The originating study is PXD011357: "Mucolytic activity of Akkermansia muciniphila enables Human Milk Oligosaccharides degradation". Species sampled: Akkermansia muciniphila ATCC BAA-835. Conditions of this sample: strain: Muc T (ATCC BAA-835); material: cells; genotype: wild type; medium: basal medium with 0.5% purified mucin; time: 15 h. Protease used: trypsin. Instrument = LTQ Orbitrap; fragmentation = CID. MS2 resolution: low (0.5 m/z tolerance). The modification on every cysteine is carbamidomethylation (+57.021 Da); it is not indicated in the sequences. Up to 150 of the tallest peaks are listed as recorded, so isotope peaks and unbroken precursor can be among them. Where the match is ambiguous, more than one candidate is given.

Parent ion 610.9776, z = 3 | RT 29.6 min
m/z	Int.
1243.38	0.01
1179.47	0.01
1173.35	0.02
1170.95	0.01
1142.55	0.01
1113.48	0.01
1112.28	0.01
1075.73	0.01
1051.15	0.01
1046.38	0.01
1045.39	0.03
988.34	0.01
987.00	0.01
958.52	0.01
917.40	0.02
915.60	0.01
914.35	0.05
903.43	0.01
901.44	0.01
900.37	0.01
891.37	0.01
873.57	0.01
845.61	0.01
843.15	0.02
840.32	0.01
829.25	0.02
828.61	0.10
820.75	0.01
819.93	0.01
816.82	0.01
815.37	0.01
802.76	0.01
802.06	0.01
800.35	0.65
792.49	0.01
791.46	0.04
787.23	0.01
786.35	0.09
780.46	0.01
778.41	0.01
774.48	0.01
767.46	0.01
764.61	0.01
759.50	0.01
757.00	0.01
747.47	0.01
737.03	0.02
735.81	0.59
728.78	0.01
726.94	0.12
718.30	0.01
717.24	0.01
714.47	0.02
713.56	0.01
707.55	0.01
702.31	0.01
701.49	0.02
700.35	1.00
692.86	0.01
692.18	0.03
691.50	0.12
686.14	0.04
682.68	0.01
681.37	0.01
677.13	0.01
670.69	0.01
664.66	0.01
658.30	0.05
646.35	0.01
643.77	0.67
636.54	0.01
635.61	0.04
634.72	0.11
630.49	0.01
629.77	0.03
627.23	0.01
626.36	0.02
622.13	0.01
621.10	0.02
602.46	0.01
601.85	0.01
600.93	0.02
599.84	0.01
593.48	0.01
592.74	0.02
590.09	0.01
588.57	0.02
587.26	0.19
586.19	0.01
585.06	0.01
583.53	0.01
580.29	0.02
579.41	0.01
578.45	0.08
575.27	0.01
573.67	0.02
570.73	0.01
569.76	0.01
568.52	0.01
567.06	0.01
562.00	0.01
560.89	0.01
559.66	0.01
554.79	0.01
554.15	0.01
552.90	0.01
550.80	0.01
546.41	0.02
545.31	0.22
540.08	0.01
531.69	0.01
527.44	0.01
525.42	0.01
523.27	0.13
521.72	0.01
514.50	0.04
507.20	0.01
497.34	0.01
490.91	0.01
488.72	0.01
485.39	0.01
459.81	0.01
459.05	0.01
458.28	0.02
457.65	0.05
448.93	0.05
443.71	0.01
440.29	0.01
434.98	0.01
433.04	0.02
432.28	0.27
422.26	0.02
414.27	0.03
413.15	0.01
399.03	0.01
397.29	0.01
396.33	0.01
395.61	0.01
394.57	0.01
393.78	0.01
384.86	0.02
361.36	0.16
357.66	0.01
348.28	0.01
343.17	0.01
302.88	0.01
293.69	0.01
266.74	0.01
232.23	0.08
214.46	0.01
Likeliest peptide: REAQTQEAMQLLAEGR (confidence 99%)
Modified residues: none
Calculated mass: 1829.9054 Da
Error: +3.0 ppm
Intensity explained: 80%
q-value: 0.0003
Taxon: Akkermansia muciniphila
Observed mass: 1829.911 Da
Residues the ladder does not order: R1-Q6, G15-R16
Assignments:
| m/z | ion |
|---|---|
| 232.23 | y2 |
| 361.36 | y3 |
| 432.28 | y4 |
| 545.31 | y5 |
| 658.30 | y6 |
| 786.35 | y7 |
| 917.40 | y8 |
| 714.47 | b6 |
| 422.26 | b7(2+) |
| 914.35 | b8 |
| 457.65 | b8(2+) |
| 1045.39 | b9 |
| 523.27 | b9(2+) |
| 587.26 | b10(2+) |
| 643.77 | b11(2+) |
| 700.35 | b12(2+) |
| 735.81 | b13(2+) |
| 800.35 | b14(2+) |
| 414.27 | y4-H2O |
| 448.93 | b8-H2O(2+) |
| 578.45 | b10-H2O(2+) |
| 634.72 | b11-H2O(2+) |
| 691.50 | b12-H2O(2+) |
| 726.94 | b13-H2O(2+) |
| 791.46 | b14-H2O(2+) |
| 828.61 | b15(2+) or y15-H2O(2+) |
| 546.41 | y5 isotope |
| 787.23 | y7 isotope |
| 1046.38 | b9 isotope |